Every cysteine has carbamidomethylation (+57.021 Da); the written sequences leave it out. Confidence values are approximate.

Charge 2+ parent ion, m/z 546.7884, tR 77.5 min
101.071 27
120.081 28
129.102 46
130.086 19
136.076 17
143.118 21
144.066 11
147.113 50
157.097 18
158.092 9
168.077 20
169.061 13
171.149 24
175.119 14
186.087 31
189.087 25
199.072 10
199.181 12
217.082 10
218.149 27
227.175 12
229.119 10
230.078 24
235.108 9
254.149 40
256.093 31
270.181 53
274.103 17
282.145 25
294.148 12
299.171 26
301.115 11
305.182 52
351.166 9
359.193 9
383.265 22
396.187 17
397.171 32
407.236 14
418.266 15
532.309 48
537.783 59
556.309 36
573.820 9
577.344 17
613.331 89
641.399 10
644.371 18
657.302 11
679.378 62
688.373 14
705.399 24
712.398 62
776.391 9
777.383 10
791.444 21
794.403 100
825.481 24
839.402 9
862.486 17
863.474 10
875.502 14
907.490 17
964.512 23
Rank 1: QGIDFNLSAK
ID confidence: 0.99
Other possibilities: none
Chemical formula: C48H77N13O16
Calculated monoisotopic mass: 1091.5611 Da
Precursor mass error: +1.0 ppm
Explained intensity: 50%
Backbone bonds with an ion: 9 of 9
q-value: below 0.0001
Observed mass: 1091.562 Da
Annotated peaks:
101.071	a1
120.081	immonium F
129.102	y1-H2O
130.086	y1-NH3
147.113	y1
158.092	a2
168.077	b2-H2O
169.061	b2-NH3
186.087	b2
218.149	y2
229.119	int(ID)
282.145	b3-NH3
299.171	b3
305.182	y3
396.187	b4-H2O
397.171	b4-NH3
418.266	y4
532.309	y5
537.783	precursor-H2O 2+
657.302	b6-H2O
679.378	y6
776.391	y7-H2O
777.383	y7-NH3
794.403	y7
907.490	y8
964.512	y9

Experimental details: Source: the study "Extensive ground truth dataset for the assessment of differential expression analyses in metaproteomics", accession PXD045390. The protease here was trypsin. Instrument: Orbitrap Exploris 480 (fragmentation by HCD).